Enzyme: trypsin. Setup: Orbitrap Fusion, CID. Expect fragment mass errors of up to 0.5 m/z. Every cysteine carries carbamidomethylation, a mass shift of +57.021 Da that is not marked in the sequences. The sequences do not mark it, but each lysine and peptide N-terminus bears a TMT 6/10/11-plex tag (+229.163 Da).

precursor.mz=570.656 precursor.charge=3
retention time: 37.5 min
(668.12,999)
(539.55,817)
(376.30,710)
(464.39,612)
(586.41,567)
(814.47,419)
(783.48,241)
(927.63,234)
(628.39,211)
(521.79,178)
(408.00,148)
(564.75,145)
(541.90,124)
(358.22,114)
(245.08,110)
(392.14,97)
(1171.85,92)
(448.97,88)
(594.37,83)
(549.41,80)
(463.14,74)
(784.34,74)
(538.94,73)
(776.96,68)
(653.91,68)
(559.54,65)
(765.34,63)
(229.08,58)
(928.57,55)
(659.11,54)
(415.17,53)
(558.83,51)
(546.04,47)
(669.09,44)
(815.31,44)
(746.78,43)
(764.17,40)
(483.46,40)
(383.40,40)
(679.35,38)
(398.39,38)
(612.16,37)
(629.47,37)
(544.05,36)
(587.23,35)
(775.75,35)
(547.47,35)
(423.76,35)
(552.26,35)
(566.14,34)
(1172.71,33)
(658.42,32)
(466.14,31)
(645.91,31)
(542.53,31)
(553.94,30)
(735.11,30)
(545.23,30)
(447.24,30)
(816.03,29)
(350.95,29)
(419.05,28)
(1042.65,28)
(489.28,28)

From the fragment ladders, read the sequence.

Precursor neutral mass is 1708.946 Da (m/z 570.656, charge state 3+).

y ladder, starting at 19.018 for water plus a proton, read from the C-terminus:
y1 376.30: +357.28 = K(+229.16)
y2 539.55: +163.25 = Y
y4 783.48: +243.93 = maybe D + E, or F + P, or L/I + M, or M(+15.99) + P; order not shown
Gap between the last y ion and the whole peptide (MH+): 926.47 = an unresolved gap

Series: b; read from: N-terminus; start: a proton (1.007):
b(n) 628.39: +627.38 = an unresolved gap
b(n) 814.47: +186.08 = W
b(n) 927.63: +113.16 = L/I
b(n) 1042.65: +115.02 = D
b(n) 1171.85: +129.20 = E
Delta (MH+ - H2O - last b): 520.09 = maybe K(+229.16) + Y; order not shown

Sequence with mass gaps: <gap 627.38>WLDEYK. L stands for leucine or isoleucine, which have the same mass.

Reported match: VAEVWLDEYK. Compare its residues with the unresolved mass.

- [TMT6plex]-VAEV: calculated 627.379, observed 627.38
The whole peptide comes to 1708.944 Da, against 1708.946 measured.

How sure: 99%
Fragment matches:
358.22	y1-H2O
376.30	y1
392.14	y4 2+
408.00	b5 2+
448.97	y5 2+
464.39	b6 2+
521.79	b7 2+
539.55	y2
541.90	y6 2+
564.75	precursor-H2O 3+
586.41	b8 2+
628.39	b4
629.47	b4 M+1
668.12	b9 2+
765.34	y4-H2O
783.48	y4
784.34	y4 M+1
814.47	b5
815.31	b5 M+1
927.63	b6
928.57	b6 M+1
1042.65	b7
1171.85	b8
1172.71	b8 M+1